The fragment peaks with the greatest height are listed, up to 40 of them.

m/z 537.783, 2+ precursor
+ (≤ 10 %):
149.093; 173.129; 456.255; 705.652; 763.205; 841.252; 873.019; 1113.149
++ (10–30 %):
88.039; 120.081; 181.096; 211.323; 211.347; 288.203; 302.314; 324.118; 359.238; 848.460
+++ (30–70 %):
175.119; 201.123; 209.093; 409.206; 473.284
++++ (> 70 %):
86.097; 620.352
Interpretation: EPDIFNAIR
Reliability: 0.99
Next best: none in contention
Theoretical neutral mass: 1073.5506 Da; Share of listed intensity explained: 65%; Cleavages seen: 6 of 8; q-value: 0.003; Measured neutral mass: 1073.551 Da; Residues the ladder does not order: E1-P2, D3-I4
Explained peaks:
imm. L/I	86.097
imm. D	88.039
imm. F	120.081
y1	175.119
b2-H2O	209.093
y2	288.203
b3-H2O	324.118
y3	359.238
y4-NH3	456.255
y4	473.284
y5	620.352
y7	848.460

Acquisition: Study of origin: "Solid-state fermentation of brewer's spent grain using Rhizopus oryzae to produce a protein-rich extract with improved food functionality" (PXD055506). Species in the dataset: Hordeum vulgare and Rhizopus arrhizus. Cleaved with trypsin. Instrument and fragmentation method: Q Exactive HF, HCD.